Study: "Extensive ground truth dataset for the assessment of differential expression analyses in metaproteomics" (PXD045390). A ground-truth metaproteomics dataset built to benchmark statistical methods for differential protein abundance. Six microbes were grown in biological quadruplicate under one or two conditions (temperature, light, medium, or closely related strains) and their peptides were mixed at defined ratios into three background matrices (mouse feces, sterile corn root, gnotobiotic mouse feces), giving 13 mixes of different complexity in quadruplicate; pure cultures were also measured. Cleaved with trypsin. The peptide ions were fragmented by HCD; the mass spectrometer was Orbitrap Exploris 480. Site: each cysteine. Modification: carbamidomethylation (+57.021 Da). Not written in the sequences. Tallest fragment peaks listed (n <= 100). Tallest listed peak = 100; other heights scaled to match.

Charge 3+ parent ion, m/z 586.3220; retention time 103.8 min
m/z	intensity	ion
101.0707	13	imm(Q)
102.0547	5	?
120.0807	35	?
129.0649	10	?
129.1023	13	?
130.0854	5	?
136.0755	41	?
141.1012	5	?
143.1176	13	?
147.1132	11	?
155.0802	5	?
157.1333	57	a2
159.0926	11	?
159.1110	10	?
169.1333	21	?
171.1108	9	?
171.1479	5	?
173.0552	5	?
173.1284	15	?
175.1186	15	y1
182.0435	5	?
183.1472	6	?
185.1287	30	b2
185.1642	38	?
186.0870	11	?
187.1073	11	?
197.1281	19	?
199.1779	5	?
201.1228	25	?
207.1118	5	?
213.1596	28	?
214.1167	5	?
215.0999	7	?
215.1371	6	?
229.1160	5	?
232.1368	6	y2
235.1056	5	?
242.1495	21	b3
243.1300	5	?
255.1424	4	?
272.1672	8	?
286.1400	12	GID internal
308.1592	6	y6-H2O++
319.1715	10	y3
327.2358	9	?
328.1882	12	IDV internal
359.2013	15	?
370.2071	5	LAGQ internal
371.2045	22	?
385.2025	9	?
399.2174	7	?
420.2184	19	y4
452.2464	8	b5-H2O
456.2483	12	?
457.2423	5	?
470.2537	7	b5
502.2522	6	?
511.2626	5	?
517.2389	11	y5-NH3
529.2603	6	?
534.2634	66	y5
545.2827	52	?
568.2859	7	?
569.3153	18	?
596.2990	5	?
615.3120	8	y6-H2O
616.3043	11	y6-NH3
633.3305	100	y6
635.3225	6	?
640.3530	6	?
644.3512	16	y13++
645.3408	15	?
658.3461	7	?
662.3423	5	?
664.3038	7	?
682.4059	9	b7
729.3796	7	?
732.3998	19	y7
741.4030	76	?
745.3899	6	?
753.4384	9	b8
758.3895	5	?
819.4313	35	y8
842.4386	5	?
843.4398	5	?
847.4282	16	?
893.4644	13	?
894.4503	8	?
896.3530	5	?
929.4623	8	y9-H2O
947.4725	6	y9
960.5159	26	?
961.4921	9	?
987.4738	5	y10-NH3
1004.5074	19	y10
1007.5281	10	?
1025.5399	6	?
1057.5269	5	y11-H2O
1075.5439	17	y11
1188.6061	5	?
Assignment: ALGIDVLAGQSVVNTSGR
Assignment confidence: 99%
Also possible: -
Molecular formula: C74H129N23O26
Bond coverage: 14 of 17
Observed mass: 1755.944 Da
Residues the ladder does not order: A1-L2, I4-D5, V6-L7